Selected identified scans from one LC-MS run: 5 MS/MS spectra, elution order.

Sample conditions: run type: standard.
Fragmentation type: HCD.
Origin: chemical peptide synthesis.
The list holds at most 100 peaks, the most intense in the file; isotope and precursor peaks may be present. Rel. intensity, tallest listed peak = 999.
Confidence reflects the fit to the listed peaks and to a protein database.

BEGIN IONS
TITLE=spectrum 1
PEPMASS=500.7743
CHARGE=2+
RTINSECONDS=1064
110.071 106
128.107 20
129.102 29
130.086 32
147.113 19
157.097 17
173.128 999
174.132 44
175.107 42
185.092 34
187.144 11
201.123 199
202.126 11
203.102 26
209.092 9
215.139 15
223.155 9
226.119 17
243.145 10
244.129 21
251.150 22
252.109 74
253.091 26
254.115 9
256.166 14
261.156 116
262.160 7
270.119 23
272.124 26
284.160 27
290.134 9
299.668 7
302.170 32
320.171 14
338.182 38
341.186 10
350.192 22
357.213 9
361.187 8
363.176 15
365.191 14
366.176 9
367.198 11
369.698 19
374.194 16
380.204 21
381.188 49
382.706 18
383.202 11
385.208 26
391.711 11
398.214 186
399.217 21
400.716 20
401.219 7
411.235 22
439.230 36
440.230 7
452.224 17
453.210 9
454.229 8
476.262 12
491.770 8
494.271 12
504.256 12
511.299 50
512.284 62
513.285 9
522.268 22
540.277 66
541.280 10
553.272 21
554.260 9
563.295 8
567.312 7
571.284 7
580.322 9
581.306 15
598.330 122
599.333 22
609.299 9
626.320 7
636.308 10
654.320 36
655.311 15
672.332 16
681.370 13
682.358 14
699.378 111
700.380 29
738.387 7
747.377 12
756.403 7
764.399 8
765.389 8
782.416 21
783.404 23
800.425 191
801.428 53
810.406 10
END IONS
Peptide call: SLTTSLHNK (confidence 99%)
Mass error: -0.9 ppm; Cleavages seen: 7 of 8
Fragment assignments: H immonium 110.071 | y1-H2O 129.102 | y1-NH3 130.086 | y1 147.113 | a2 173.128 | a2 iso1 174.132 | internal-TT-CO 175.107 | internal-TT-H2O 185.092 | internal-LT-CO 187.144 | b2 201.123 | b2 iso1 202.126 | internal-TT 203.102 | internal-LT 215.139 | internal-LH-CO 223.155 | y2-H2O 243.145 | y2-NH3 244.129 | internal-LH 251.150 | internal-HN 252.109 | y2 261.156 | y2 iso1 262.160 | internal-TTS-H2O 272.124 | b3-H2O 284.160 | internal-TTS 290.134 | y5++ 299.668 | b3 302.170 | internal-SLH-H2O 320.171 | internal-SLH 338.182 | y6-H2O++ 341.186 | y6++ 350.192 | internal-LHN 365.191 | y3-H2O 380.204 | y3-NH3 381.188 | b4-H2O 385.208 | y7-H2O++ 391.711 | y3 398.214 | y3 iso1 399.217 | y7++ 400.716 | y7++ iso1 401.219 | internal-TSLH 439.230 | internal-TSLH iso1 440.230 | internal-SLHN 452.224 | parent-H2O++ 491.770 | y4-NH3 494.271 | y4 511.299 | y5-H2O 580.322 | y5-NH3 581.306 | y5 598.330 | y5 iso1 599.333 | y6-H2O 681.370 | y6-NH3 682.358 | y6 699.378 | y6 iso1 700.380 | y7-H2O 782.416 | y7-NH3 783.404 | y7 800.425 | y7 iso1 801.428

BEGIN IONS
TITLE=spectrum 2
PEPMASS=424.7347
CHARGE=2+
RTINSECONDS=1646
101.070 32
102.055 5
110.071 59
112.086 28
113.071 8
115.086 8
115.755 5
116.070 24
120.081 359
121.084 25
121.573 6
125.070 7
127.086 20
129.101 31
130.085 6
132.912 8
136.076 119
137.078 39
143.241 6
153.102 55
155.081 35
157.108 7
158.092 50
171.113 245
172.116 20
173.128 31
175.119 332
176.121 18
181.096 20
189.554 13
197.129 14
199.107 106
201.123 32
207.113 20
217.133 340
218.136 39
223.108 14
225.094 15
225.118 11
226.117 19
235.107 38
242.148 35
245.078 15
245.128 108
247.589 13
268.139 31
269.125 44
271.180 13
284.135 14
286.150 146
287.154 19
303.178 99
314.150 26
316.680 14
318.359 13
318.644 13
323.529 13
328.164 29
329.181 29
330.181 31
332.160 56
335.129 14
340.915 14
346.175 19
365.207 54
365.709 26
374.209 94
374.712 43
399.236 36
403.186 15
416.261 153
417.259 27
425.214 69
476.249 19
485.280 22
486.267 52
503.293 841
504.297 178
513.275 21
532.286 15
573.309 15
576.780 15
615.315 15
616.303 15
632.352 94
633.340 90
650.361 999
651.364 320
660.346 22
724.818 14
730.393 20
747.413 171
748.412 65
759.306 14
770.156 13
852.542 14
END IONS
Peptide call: TPFSLQR (confidence 99%)
Mass error: -0.4 ppm; Cleavages seen: 6 of 6
Fragment assignments: Q immonium 101.070 | R-NH3 immonium 112.086 | F immonium 120.081 | F immonium iso1 121.084 | y1-H2O 157.108 | y1-NH3 158.092 | a2 171.113 | a2 iso1 172.116 | internal-SL-CO 173.128 | y1 175.119 | y1 iso1 176.121 | b2-H2O 181.096 | b2 199.107 | internal-SL 201.123 | internal-FS-CO 207.113 | internal-PF-CO 217.133 | internal-PF-CO iso1 218.136 | internal-FS 235.107 | internal-LQ 242.148 | internal-PF 245.128 | y2-NH3 286.150 | y2-NH3 iso1 287.154 | y2 303.178 | internal-PFS-H2O 314.150 | y5-H2O++ 316.680 | b3-H2O 328.164 | internal-SLQ 329.181 | internal-PFS 332.160 | b3 346.175 | y6-H2O++ 365.207 | y6-H2O++ iso1 365.709 | y6++ 374.209 | y6++ iso1 374.712 | y3-NH3 399.236 | y3 416.261 | internal-FSLQ 476.249 | y4-H2O 485.280 | y4-NH3 486.267 | y4 503.293 | y4 iso1 504.297 | y5-H2O 632.352 | y5-NH3 633.340 | y5 650.361 | y5 iso1 651.364 | y6-NH3 730.393 | y6 747.413 | y6 iso1 748.412

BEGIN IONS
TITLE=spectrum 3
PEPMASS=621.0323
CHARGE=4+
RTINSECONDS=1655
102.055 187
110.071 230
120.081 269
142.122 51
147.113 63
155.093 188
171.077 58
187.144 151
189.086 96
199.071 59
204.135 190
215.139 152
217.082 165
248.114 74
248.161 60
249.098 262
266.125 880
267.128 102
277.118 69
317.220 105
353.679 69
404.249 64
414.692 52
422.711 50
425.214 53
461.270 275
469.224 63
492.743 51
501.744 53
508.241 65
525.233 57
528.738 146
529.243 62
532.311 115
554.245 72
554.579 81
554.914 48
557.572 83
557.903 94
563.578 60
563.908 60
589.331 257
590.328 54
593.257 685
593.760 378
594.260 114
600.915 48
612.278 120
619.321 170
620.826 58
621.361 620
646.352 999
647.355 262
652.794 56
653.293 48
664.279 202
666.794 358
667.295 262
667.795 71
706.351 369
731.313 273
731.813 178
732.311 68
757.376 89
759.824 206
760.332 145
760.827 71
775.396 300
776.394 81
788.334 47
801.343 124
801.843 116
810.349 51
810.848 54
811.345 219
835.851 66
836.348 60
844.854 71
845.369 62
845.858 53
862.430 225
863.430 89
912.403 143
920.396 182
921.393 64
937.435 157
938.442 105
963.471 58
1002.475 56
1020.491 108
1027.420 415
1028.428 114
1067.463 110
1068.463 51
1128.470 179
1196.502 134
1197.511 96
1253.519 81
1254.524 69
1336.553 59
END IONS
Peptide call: HQPPSHSGPMEFEGTSEGGAGSLGK (confidence 99%)
Mass error: -1.0 ppm; Cleavages seen: 17 of 24
Fragment assignments: E immonium 102.055 | H immonium 110.071 | F immonium 120.081 | y1 147.113 | internal-TS-H2O 171.077 | internal-TS 189.086 | internal-SE-H2O 199.071 | y2 204.135 | internal-SE 217.082 | b2-H2O 248.114 | b2-NH3 249.098 | b2 266.125 | b2 iso1 267.128 | internal-EF 277.118 | y3 317.220 | y4 404.249 | b8++ 414.692 | y10-H2O++ 422.711 | y5 461.270 | y12-H2O++ 501.744 | b10++ 528.738 | b10++ iso1 529.243 | y6 532.311 | y7 589.331 | b11++ 593.257 | b11++ iso1 593.760 | b11++ iso2 594.260 | y8 646.352 | y8 iso1 647.355 | b12++ 666.794 | b12++ iso1 667.295 | b12++ iso2 667.795 | b13++ 731.313 | b13++ iso1 731.813 | b13++ iso2 732.311 | y9-H2O 757.376 | b14++ 759.824 | b14++ iso1 760.332 | b14++ iso2 760.827 | y9 775.396 | y9 iso1 776.394 | b15-H2O++ 801.343 | b15-H2O++ iso1 801.843 | b15++ 810.349 | b15++ iso1 810.848 | b8-NH3 811.345 | b16-H2O++ 844.854 | y10 862.430 | y10 iso1 863.430 | y11 963.471 | y12-H2O 1002.475 | y12 1020.491

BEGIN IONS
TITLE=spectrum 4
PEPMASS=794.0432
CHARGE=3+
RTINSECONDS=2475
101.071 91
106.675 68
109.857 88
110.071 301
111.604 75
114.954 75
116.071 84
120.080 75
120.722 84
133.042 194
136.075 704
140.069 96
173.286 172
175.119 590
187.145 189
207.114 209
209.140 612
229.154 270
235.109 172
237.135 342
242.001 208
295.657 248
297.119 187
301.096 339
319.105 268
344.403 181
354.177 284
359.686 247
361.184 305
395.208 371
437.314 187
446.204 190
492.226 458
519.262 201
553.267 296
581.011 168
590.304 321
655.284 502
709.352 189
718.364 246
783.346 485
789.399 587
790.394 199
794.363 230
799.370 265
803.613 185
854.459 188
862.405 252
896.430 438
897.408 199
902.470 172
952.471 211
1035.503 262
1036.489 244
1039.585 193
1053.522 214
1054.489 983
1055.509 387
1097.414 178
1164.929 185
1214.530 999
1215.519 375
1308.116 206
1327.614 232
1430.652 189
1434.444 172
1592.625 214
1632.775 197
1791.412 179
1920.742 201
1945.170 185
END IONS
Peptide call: HVPQGAQAYTIC[Carbamidomethyl]GTLQYMGER (confidence 99%)
Mass error: -0.9 ppm; Cleavages seen: 15 of 20
Fragment assignments: Q immonium 101.071 | H immonium 110.071 | C(cam) immonium 133.042 | Y immonium 136.075 | y1 175.119 | internal-AY-CO 207.114 | a2 209.140 | internal-AY 235.109 | b2 237.135 | b6++ 295.657 | internal-C[Carbamidomethyl]GT-H2O 301.096 | internal-C[Carbamidomethyl]GT 319.105 | internal-PQGA 354.177 | b7++ 359.686 | y3 361.184 | b8++ 395.208 | y4 492.226 | b5 519.262 | b6 590.304 | y5 655.284 | b7 718.364 | y6 783.346 | b8 789.399 | y7 896.430 | b9 952.471 | b10-H2O 1035.503 | b10-NH3 1036.489 | b10 1053.522 | y9 1054.489 | y10 1214.530 | y11 1327.614

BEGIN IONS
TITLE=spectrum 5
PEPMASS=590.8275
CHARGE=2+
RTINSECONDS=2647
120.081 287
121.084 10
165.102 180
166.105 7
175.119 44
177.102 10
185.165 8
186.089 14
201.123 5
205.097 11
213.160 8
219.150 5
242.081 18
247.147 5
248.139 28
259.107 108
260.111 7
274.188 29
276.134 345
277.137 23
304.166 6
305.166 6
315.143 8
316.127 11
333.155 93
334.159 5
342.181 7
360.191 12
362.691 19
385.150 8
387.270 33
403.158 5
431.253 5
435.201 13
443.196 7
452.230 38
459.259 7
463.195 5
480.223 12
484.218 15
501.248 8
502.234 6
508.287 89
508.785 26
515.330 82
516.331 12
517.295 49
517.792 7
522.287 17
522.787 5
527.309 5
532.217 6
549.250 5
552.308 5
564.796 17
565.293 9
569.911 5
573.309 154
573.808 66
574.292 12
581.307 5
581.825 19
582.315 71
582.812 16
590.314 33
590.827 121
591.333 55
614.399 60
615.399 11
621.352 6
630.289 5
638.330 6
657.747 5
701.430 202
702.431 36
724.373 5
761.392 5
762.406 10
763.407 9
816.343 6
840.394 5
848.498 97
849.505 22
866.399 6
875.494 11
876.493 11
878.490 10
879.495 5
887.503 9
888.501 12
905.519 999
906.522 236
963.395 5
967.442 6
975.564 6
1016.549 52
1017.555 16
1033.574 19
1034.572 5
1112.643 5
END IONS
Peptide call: FQGFSVQLVR (confidence 99%)
Mass error: +0.3 ppm; Cleavages seen: 9 of 9
Fragment assignments: F immonium 120.081 | F immonium iso1 121.084 | y1 175.119 | internal-GF-CO 177.102 | internal-LV-CO 185.165 | internal-QG 186.089 | internal-GF 205.097 | internal-LV 213.160 | a2 248.139 | b2-NH3 259.107 | b2-NH3 iso1 260.111 | y2 274.188 | b2 276.134 | b2 iso1 277.137 | b3-H2O 315.143 | b3-NH3 316.127 | b3 333.155 | b3 iso1 334.159 | y3 387.270 | a4 452.230 | b4-NH3 463.195 | b4 480.223 | y9-H2O++ 508.287 | y9-H2O++ iso1 508.785 | y4 515.330 | y4 iso1 516.331 | y9++ 517.295 | y9++ iso1 517.792 | b5-H2O 549.250 | parent-H2O++ 581.825 | parent-NH3++ 582.315 | parent-NH3++ iso1 582.812 | parent++ 590.827 | parent++ iso1 591.333 | y5 614.399 | y5 iso1 615.399 | y6 701.430 | y6 iso1 702.431 | y7 848.498 | y7 iso1 849.505 | y8-H2O 887.503 | y8-NH3 888.501 | y8 905.519 | y8 iso1 906.522 | y9-NH3 1016.549 | y9-NH3 iso1 1017.555 | y9 1033.574 | y9 iso1 1034.572